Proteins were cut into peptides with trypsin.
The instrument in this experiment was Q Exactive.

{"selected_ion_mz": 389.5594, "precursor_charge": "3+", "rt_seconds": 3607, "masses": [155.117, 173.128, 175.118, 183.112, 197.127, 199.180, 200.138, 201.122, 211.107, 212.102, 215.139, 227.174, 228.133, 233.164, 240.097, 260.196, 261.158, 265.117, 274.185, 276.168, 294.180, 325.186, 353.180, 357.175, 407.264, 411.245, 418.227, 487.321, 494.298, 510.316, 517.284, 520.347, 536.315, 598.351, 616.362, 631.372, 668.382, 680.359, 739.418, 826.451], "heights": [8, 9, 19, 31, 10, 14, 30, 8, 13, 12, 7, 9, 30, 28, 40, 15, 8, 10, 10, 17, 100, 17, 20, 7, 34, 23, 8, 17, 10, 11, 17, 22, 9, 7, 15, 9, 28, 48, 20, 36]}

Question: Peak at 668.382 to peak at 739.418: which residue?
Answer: The gap comes to 71.036. The residue that fits is alanine (A), residue mass 71.037.

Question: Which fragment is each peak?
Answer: {"175.12": "y(1) +R", "274.19": "y(2) +V", "411.25": "y(3) +H", "510.32": "y(4) +V", "668.38": "y(6) +GT", "739.42": "y(7) +A", "826.45": "y(8) +S", "228.13": "b(2) +LN", "211.11": "b(2)-NH3", "200.14": "a(2)"}

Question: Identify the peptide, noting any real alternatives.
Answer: LNISAGTVHVR (prob. 99%)

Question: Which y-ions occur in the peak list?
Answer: y1, y2, y3, y4, y6, y7 and y8.

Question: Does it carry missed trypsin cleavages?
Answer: None.

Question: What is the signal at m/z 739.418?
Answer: Identity of m/z 739.418: y(7) - the last 7 residues (AGTVHVR), charge 1+.